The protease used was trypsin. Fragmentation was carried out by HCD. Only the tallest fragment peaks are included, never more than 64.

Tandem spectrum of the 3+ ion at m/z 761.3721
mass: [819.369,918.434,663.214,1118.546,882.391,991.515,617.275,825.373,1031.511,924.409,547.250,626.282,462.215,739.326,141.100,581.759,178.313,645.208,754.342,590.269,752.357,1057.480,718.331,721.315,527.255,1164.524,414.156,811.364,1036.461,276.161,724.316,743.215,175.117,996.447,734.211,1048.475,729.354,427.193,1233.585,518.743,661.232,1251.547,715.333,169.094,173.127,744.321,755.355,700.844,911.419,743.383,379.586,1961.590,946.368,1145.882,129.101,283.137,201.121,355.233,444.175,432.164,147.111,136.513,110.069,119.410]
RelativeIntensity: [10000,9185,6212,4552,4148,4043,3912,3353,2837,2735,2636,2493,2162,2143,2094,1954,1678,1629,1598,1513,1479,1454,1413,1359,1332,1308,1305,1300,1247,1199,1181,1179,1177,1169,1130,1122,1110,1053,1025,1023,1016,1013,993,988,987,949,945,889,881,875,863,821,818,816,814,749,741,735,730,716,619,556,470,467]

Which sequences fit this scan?
1) APPTHSYAGPGQSLVTQQGEEK, 99%

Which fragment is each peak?
110.069 = Imm-H, 129.101 = y1-H2O, 141.100 = a2, 147.111 = y1, 169.094 = b2, 283.137 = internal-PGQ, 462.215 = y4, 518.743 = b11++, 590.269 = y5, 617.275 = b13-H2O++, 626.282 = b13++, 700.844 = y13++, 718.331 = y6, 729.354 = y14++, 754.342 = b7, 755.355 = p-H2O+++, 819.369 = y7, 825.373 = b8, 882.391 = b9, 918.434 = y8, 1031.511 = y9, 1036.461 = b11, 1118.546 = y10, 1164.524 = b12, 1251.547 = b13